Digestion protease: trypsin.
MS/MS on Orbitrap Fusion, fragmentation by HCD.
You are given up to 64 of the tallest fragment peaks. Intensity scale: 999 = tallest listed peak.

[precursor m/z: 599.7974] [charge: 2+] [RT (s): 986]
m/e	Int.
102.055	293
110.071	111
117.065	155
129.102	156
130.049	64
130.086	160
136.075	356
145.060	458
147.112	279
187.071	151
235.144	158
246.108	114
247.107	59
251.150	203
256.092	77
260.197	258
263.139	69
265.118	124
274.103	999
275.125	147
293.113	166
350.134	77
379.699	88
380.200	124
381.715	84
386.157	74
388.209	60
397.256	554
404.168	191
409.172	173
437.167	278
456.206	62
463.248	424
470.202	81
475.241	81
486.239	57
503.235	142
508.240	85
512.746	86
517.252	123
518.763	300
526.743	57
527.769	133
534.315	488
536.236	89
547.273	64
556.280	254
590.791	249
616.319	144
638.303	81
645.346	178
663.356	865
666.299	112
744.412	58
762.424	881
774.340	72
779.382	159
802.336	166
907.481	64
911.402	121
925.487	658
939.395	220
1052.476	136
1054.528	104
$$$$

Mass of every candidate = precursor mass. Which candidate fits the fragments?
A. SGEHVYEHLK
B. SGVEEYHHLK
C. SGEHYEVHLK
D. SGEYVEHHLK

D
The counts of b and y ions that match are 15 for A, 13 for B, 15 for C and 21 for D.

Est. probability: 0.99
Identified fragments:
  147.112 y1
  260.197 y2
  397.256 y3
  534.315 y4
  663.356 y5
  762.424 y6
  381.715 y6²⁺
  925.487 y7
  463.248 y7²⁺
  1054.528 y8
  527.769 y8²⁺
  556.280 y9²⁺
  145.060 b2
  274.103 b3
  437.167 b4
  536.236 b5
  802.336 b7
  939.395 b8
  470.202 b8²⁺
  1052.476 b9
  526.743 b9²⁺
  129.102 y1-H2O
  130.086 y1-NH3
  645.346 y5-H2O
  744.412 y6-H2O
  907.481 y7-H2O
  518.763 y8-H2O²⁺
  547.273 y9-H2O²⁺
  256.092 b3-H2O
  117.065 a2
  246.108 a3
  409.172 a4
  508.240 a5
  774.340 a7
  911.402 a8
  590.791 precursor-H2O²⁺
  187.071 int(GE)
  235.144 int(YV-CO)
  251.150 int(HL)
  263.139 int(YV)
  265.118 int(EY-CO)
  275.125 int(HH)
  293.113 int(EY)
  350.134 int(GEY)
  386.157 int(EHH-H2O)
  388.209 int(HHL)
  404.168 int(EHH)
  503.235 int(VEHH)
  517.252 int(EHHL)
  102.055 imm. E
  110.071 imm. H
  136.075 imm. Y